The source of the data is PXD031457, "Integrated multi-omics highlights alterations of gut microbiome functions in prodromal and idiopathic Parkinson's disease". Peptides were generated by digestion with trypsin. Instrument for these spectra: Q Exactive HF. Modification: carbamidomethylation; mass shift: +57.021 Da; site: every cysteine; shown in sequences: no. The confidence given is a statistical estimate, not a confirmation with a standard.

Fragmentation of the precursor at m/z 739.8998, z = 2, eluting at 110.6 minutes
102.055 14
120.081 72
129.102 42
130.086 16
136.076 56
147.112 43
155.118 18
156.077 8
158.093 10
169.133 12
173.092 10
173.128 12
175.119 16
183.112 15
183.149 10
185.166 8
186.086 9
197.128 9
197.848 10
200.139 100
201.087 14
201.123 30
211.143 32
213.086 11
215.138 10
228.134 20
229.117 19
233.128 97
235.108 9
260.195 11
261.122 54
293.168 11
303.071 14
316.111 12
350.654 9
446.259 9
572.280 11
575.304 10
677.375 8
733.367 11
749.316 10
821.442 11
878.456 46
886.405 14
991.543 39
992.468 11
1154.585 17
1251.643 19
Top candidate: NLPYIGFVEGEIK, secure
Mods: none; Theoretical neutral mass: 1477.7817 Da; Error: +2.3 ppm; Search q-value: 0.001
Fragment matches:
immonium E 102.055
immonium F 120.081
y1-H2O 129.102
y1-NH3 130.086
immonium Y 136.076
y1 147.112
LP-CO internal 183.149
a2 200.139
VE-CO internal 201.123
LP internal 211.143
b2 228.134
VE internal 229.117
PY-CO internal 233.128
y2 260.195
PY internal 261.122
EGE internal 316.111
y4 446.259
y5 575.304
y7 821.442
y8 878.456
y9 991.543
y10 1154.585
y11 1251.643